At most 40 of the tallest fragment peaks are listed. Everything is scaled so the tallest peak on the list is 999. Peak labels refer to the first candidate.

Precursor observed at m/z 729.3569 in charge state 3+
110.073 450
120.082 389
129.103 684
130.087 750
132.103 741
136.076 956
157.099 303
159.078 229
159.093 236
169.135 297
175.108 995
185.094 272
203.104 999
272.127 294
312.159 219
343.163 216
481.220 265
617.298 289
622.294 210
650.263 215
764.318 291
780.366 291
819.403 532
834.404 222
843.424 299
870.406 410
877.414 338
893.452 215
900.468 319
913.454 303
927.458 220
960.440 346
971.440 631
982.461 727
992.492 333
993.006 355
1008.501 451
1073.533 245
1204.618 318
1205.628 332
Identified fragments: Imm-H = 110.073, Imm-F = 120.082, y1+ = 132.103, Imm-Y = 136.076, int. SA = 159.078, a2+ = 175.108, b2-H2O+ = 185.094, b2+ = 203.104, b3-H2O+ = 272.127, int. PVD = 312.159, b4-H2O+ = 343.163, b8+ = 819.403, y7+ = 893.452, y15++ = 913.454, b17++ = 971.440, b9+ = 982.461, y17++ = 992.492, y8+ = 1008.501, y10+ = 1204.618, y10+ 13C = 1205.628
Candidate: TTSASQKDYPVDYSHFNIL (fairly high)
PTMs: none | Precursor mass error: +7.4 ppm | Share of listed intensity explained: 59% | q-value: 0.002 | Specificity: one end was not made by the enzyme | Order not fixed by the main ion series: S3-A4, S5-D8, P10-V11, Y13-N17

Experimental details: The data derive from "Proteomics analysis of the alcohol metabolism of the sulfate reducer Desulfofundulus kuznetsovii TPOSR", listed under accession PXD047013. Species: Desulfofundulus sp. TPOSR. Recorded for this sample: strain: TPOSR (DSM 110707); genome: GCF_011393055.1; material: cells; treatment: methanol (20 mM) as electron donor; time: mid-exponential phase. Cleaved with trypsin. The instrument was Orbitrap Exploris 480, and the fragmentation method was HCD.